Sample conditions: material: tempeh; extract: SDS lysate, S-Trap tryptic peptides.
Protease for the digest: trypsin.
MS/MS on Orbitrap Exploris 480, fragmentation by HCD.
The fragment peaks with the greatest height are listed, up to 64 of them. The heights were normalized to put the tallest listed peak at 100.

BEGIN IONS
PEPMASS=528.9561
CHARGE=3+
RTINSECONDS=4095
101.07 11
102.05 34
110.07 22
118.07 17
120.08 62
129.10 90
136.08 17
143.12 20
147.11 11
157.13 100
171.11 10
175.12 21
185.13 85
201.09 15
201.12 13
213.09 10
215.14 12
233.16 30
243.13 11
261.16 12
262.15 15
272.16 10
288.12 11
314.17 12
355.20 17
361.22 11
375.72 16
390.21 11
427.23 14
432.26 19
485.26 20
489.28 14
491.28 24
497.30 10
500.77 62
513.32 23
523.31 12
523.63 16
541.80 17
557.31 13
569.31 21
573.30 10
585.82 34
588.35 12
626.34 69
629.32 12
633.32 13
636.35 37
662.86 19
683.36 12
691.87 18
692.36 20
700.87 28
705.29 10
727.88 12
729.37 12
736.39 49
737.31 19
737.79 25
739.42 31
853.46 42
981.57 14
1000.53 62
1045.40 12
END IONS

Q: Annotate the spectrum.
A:
mz,ion
157.13,a2
185.13,b2
626.34,y6
1000.53,y9
500.77,y9 2+
120.08,immonium F
853.46,y8
636.35,y12 2+
585.82,y11 2+
102.05,immonium E
739.42,y7
233.16,internal IF-CO
700.87,y13 2+
110.07,immonium H
175.12,y1
569.31,y5
692.36,y13-NH3 2+
143.12,internal GI-CO
432.26,y4
691.87,y13-H2O 2+
262.15,y2
201.09,internal AE
427.23,y8 2+
557.31,y10 2+
261.16,internal IF
314.17,b3
288.12,internal ETG
361.22,y3
171.11,internal GI
272.16,internal TGI

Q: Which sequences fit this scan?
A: LAETGIFNLGHAVSR (confident, 99%)

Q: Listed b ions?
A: b2 and b3.

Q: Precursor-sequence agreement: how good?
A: The error is +2.8 ppm, given a calculated m/z of 528.9546.